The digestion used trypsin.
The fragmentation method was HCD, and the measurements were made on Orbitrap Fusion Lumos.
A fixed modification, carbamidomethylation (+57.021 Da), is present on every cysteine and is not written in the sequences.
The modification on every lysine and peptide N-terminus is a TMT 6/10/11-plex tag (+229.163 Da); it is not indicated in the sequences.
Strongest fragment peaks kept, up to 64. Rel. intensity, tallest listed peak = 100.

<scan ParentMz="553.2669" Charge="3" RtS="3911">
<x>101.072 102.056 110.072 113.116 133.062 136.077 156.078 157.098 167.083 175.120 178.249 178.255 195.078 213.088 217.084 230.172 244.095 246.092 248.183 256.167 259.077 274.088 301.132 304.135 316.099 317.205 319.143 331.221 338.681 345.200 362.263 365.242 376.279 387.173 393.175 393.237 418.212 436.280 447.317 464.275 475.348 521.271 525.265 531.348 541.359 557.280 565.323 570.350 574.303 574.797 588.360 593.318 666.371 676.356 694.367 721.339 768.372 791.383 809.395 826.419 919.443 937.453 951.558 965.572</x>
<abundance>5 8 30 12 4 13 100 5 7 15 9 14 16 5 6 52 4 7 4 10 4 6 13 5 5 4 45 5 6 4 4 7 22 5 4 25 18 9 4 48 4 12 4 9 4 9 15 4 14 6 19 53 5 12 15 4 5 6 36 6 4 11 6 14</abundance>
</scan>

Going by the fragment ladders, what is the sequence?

Precursor m/z 553.2669, charge 3+, neutral mass 1656.779 Da.

y series | from C-terminus | start H2O + H+ (19.018):
y1 156.078: +137.060 = H
y2 319.143: +163.065 = Y
y3 418.212: +99.069 = V
y? 574.303: +156.091 = maybe R, or G + V; order not shown
y? 721.339: +147.036 = M(+15.99)
Last y ion to whole peptide (MH+): 936.45 = an unassigned stretch

Starting from a proton (1.007), the b series reads from the N-terminus:
b1 393.237: +392.230 = Y with the terminal +229.16
b2 464.275: +71.038 = A
b3 593.318: +129.043 = E
b4 694.367: +101.049 = T
b5 809.395: +115.028 = D
b6 937.453: +128.058 = Q

Combined: YAETDQM[+15.9949]<156.091>VYH. These steps give only the mass of each gap.

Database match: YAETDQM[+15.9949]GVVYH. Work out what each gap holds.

Gap 156.091 -> GV (156.090)
Peptide mass: 1656.766 Da (calculated).

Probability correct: 99%
Peak annotations:
m/z 101.072: Imm-Q
m/z 102.056: Imm-E
m/z 110.072: Imm-H
m/z 136.077: Imm-Y
m/z 156.078: y1
m/z 157.098: internal GV
m/z 217.084: internal TD
m/z 230.172: tag ion
m/z 244.095: internal DQ
m/z 256.167: internal GVV
m/z 301.132: y2-H2O
m/z 304.135: internal M[+15.9949]GV
m/z 319.143: y2
m/z 365.242: a1
m/z 393.237: b1
m/z 418.212: y3
m/z 436.280: a2
m/z 464.275: b2
m/z 565.323: a3
m/z 574.303: y5
m/z 593.318: b3
m/z 666.371: a4
m/z 676.356: b4-H2O
m/z 694.367: b4
m/z 721.339: y6
m/z 791.383: b5-H2O
m/z 809.395: b5
m/z 919.443: b6-H2O
m/z 937.453: b6